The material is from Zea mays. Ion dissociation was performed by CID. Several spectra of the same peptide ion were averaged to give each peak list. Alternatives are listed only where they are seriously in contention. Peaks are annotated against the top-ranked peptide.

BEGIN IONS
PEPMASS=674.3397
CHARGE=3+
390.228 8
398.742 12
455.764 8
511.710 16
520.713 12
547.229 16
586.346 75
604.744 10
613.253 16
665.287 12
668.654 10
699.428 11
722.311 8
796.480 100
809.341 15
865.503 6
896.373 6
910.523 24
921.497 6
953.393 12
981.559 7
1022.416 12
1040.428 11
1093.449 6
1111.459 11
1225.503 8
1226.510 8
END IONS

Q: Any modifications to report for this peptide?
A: No, none.

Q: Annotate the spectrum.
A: 390.228 = y4 | 586.346 = y6 | 699.428 = y7 | 796.480 = y8 | 398.742 = y8++ | 910.523 = y9 | 455.764 = y9++ | 981.559 = y10 | 665.287 = b6 | 722.311 = b7 | 809.341 = b8 | 896.373 = b9 | 953.393 = b10 | 1040.428 = b11 | 520.713 = b11++ | 1111.459 = b12 | 1225.503 = b13 | 613.253 = b13++ | 1022.416 = b11-H2O | 511.710 = b11-H2O++ | 1093.449 = b12-H2O | 547.229 = b12-H2O++ | 604.744 = b13-NH3++ | 668.654 = parent-NH3+++ | 1226.510 = b13 iso1

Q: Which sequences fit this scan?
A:
* NINHDAGSSGSANPLPVAATK | near certain, 99%

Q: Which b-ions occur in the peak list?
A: b6, b7, b8, b9, b10, b11, b12 and b13.

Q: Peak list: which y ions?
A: y4, y6, y7, y8, y9 and y10.